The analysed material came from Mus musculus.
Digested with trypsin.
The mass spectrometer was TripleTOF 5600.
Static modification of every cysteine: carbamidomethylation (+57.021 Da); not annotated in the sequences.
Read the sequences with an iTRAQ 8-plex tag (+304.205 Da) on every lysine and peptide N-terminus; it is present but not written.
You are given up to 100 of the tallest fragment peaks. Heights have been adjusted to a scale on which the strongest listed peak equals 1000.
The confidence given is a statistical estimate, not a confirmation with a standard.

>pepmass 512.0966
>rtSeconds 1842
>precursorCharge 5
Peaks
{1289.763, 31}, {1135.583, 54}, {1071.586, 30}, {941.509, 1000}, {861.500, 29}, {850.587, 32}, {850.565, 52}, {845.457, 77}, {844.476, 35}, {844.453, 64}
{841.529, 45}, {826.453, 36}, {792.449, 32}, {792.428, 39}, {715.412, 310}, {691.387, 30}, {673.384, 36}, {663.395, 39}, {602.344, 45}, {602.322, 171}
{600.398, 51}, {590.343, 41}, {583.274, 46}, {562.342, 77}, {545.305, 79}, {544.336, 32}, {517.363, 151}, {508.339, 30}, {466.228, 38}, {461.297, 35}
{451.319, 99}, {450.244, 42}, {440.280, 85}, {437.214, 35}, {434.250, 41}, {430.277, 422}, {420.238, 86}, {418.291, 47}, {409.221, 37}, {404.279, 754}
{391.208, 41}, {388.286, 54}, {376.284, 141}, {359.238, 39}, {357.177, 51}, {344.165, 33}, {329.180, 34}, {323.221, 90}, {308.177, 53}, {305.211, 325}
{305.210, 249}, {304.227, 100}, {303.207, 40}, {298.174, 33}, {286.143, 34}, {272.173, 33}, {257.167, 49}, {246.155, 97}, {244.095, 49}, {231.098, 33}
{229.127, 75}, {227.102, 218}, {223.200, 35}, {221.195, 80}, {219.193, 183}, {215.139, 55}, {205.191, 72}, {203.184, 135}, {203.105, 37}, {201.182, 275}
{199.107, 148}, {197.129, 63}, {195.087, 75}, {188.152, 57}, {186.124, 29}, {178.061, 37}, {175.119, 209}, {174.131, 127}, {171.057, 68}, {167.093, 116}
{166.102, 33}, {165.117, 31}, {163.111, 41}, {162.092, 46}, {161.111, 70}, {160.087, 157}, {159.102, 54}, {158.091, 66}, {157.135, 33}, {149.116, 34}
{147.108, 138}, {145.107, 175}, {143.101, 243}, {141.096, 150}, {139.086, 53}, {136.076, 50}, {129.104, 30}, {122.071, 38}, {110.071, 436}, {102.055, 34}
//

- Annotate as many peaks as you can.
  175.119 y1 +R, 246.155 y2 +A, 359.238 y3 +I, 430.277 y4 +A, 545.305 y5 +D, 602.322 y6 +G, 715.412 y7 +I, 844.453 y8 +E, 941.509 y9 +P, 1135.583 y11 +GH, 404.279 b1 +V, 517.363 b2 +L, 158.091 y1-NH3, 229.127 y2-NH3, 826.453 y8-H2O, 600.398 b3-H2O, 376.284 a1, 167.093 GH-CO internal, 195.087 GH internal, 197.129 LT-H2O internal, 199.107 PE-CO internal, 215.139 LT internal, 227.102 PE internal, 231.098 TE internal, 244.095 GDA internal, 357.177 IGDA internal, 437.214 ELGH internal, 583.274 PEIGDA internal, 663.395 TEK internal, 673.384 EKE-H2O internal, 691.387 EKE internal, 102.055 immonium E, 110.071 immonium H, 305.211 whole tag

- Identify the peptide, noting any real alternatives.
    VLTEKELGHPEIGDAIAR | very strong

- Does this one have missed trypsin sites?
  1: after K5.

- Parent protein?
  Farnesyl pyrophosphate synthase (Fdps, Q920E5), residues 27 to 44.

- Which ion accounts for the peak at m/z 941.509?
  The ion observed at m/z 941.509 is y9. It represents the last 9 residues (PEIGDAIAR), charge 1+.

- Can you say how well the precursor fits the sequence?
  Theory gives m/z 512.0979; the error is then -2.6 ppm.